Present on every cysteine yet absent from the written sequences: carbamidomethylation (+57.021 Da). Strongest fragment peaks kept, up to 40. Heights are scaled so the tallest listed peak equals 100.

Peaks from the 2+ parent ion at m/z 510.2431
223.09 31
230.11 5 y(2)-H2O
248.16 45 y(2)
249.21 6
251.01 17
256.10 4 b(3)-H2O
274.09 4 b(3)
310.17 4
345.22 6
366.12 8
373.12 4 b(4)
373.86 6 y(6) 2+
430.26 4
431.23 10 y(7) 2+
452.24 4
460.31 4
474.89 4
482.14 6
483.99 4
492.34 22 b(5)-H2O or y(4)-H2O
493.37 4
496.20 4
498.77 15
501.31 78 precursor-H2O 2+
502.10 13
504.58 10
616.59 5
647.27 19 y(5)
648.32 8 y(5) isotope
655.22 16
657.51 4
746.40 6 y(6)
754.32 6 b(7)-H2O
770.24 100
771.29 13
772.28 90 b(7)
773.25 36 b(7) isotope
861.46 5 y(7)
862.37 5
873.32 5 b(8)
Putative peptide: GTDVHFDTK (99%)
Calculated mass: 1018.4720 Da
Precursor mass error: -0.3 ppm
Matched intensity: 55%
Cleavages seen: 5 of 8
Protein: Ketol-acid reductoisomerase, chloroplastic (KP509_24G016100, A0A8T2RVR6)
Residues the ladder does not order: G1-T2, H5-D7

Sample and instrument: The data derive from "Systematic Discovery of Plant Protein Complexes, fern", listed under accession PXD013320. The biological material was derived from Ceratopteris richardii. Sample details: run type: fraction series; material: frond extract; extract: native extract, size exclusion chromatography. The sample was digested using trypsin. Instrument: Orbitrap Fusion. MS2 resolution: low (0.5 m/z tolerance).